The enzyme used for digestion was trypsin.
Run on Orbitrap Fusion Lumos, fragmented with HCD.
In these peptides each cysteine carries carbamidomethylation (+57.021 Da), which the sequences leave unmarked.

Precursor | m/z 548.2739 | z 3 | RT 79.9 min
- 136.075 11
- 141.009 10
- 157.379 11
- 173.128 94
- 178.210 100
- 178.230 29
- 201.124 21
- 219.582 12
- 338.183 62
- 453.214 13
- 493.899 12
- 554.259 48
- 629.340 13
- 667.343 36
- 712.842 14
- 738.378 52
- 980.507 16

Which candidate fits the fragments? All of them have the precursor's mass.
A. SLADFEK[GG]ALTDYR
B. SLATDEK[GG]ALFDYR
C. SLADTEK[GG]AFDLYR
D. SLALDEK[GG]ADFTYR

A, that is, SLADFEK[GG]ALTDYR.

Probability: 99%
Identified fragments:
| m/z | ion |
|---|---|
| 173.128 | a2 |
| 338.183 | y2 |
| 738.378 | y6 |
| 554.259 | y4 |
| 667.343 | y5 |
| 201.124 | b2 |
| 712.842 | y11-H2O++ |
| 453.214 | y3 |
| 136.075 | imm Y |